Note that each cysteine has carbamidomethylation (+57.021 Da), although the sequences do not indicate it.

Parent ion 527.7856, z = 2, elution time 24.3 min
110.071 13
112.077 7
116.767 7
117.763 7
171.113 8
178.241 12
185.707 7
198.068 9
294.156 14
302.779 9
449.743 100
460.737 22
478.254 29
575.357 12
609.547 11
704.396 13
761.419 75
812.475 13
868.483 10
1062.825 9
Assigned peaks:
575.357 → y5
704.396 → y6
761.419 → y7
449.743 → y8(2+)
478.254 → y9(2+)
294.156 → b3
110.071 → imm H
Best candidate: VGHGETVTVR (high, 99%)
Modifications: none
Elemental formula: C44H75N15O15
Calculated monoisotopic mass: 1053.5567 Da
Precursor error: -0.1 ppm
Cleavages seen: 5 of 9
Protein match: Golgi resident protein GCP60 (CELE_Y41E3.7, A0A078BQL1)
Position in protein: 293-302
Measured neutral mass: 1053.557 Da
Order not shown by the fragments: T6-R10

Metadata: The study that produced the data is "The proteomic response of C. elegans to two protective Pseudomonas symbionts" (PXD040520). The sample originates from Caenorhabditis elegans. About 1,500 worms per replicate were lysed with SDS/guanidinium buffer, sonicated with glass beads, reduced, alkylated and digested by SP3. Label-free DDA HCD nanoLC-MS/MS used a 2 h gradient on a 50 cm C18 column with an Orbitrap Fusion Lumos. Sample conditions: material: whole body; genotype: wild type; treatment: Escherichia coli OP50 (control); time: 12 h post L4 (young adult); medium: peptone-free medium plates. Proteolysis was carried out with trypsin. Fragmentation: HCD; instrument: Orbitrap Fusion Lumos.